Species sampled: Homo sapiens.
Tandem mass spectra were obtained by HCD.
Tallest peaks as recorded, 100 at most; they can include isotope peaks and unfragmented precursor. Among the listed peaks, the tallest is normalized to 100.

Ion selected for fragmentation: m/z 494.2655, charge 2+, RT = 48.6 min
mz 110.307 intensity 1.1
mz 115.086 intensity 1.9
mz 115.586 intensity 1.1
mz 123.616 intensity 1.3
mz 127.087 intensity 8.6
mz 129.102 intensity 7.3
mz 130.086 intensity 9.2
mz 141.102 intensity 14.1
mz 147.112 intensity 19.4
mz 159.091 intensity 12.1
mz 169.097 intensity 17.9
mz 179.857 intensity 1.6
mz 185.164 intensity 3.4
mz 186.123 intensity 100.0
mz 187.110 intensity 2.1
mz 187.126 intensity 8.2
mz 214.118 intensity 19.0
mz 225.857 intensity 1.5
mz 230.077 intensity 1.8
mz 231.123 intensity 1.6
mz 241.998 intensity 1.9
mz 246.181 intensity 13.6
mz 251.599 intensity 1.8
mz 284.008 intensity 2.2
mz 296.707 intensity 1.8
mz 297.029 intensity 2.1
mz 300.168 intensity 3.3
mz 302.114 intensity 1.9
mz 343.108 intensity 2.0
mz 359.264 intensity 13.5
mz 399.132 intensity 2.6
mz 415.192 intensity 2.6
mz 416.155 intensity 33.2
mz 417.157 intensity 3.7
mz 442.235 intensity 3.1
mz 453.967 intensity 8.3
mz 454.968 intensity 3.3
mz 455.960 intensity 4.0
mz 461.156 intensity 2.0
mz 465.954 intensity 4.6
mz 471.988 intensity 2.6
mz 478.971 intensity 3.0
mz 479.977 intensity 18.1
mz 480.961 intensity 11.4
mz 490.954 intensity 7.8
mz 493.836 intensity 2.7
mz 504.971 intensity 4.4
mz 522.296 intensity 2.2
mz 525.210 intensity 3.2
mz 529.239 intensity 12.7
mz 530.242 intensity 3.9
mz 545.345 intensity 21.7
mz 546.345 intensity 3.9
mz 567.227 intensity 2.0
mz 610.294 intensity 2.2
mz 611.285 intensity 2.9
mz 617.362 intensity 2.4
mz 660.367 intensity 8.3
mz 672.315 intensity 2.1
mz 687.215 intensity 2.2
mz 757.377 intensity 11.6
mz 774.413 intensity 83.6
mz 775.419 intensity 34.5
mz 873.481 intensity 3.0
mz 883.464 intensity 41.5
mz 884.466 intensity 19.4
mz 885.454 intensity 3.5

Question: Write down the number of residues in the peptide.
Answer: It contains 8 residues.

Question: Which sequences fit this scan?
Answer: NVNDWLVK
P(correct): 0.99
Other candidates: none in contention

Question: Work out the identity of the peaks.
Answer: 186.123: a2+, 774.413: y6+, 775.419: y6+ 13C, 416.155: internal NDW, 545.345: y4+, 147.112: y1+, 214.118: b2+, 246.181: y2+, 359.264: y3+, 529.239: internal NDWL, 159.091: Imm-W, 130.086: y1-NH3+, 660.367: y5+, 187.126: a2+ 13C, 129.102: y1-H2O+, 546.345: y4+ 13C, 530.242: internal NDWL 13C, 417.157: internal NDW 13C, 300.168: a3+, 873.481: y7+, 302.114: internal DW, 230.077: internal ND

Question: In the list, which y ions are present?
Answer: y1, y2, y3, y4, y5, y6 and y7.